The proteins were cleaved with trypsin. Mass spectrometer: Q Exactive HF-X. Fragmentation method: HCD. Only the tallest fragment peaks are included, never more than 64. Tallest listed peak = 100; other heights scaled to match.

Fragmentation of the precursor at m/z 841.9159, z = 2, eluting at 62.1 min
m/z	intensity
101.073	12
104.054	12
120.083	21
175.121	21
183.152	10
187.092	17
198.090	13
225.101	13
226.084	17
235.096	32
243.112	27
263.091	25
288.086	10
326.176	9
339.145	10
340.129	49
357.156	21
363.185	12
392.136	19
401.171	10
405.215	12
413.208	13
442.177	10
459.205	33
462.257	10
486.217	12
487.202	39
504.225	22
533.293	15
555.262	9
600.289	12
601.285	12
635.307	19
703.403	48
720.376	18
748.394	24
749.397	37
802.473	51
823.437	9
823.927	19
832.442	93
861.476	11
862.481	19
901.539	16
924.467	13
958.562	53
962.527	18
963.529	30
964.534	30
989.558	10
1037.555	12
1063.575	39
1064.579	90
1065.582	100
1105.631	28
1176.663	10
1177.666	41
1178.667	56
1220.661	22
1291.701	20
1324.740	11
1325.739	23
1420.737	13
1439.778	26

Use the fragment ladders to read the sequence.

Charge 2+ and m/z 841.9159 put the neutral mass of the precursor at 1681.817 Da.

With water plus a proton (19.018) as the starting point, the y ladder from the C-terminus reads:
y1 175.121: +156.103 = R
y3 363.185: +188.064 = perhaps G + M, or S + T (order unknown)
y4 462.257: +99.072 = V
y5 533.293: +71.036 = A
y7 703.403: +170.110 = perhaps A + V, or G + L/I (order unknown)
y8 802.473: +99.070 = V
y9 901.539: +99.066 = V
y10 958.562: +57.023 = G
y11 1105.631: +147.069 = F
y12 1220.661: +115.030 = D
y13 1291.701: +71.040 = A
y14 1420.737: +129.036 = E
From the final y ion to the full peptide (MH+): 262.09 = perhaps D + F, or M + M (order unknown)

Take a proton (1.007) as the start and read the b series from the N-terminus:
b2 263.091: +262.084 = perhaps D + F, or M + M (order unknown)
b3 392.136: +129.045 = E

Putting the steps together: [262.084 Da]EADFGVV[170.110 Da]AV[188.064 Da]R. This is not a full sequence.

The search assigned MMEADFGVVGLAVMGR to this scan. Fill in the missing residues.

Gap 262.084 -> MM (262.081)
Gap 170.110 -> GL (170.106)
Gap 188.064 -> MG (188.062)
Peptide mass: 1681.799 Da (calculated).

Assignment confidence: very strong
Marked peaks:
175.121 y1
363.185 y3
462.257 y4
533.293 y5
703.403 y7
802.473 y8
901.539 y9
958.562 y10
1105.631 y11
1220.661 y12
1291.701 y13
1420.737 y14
263.091 b2
392.136 b3
235.096 a2
104.054 Imm-M
120.083 Imm-F
Likely interfering peptide: QNNFITTILTETER (2+), giving b2 243.112, b3 357.156, y3 405.215, b4 504.225, y5 635.307, y6 748.394, y7 861.476, y8 962.527, y9 1063.575, y10 1176.663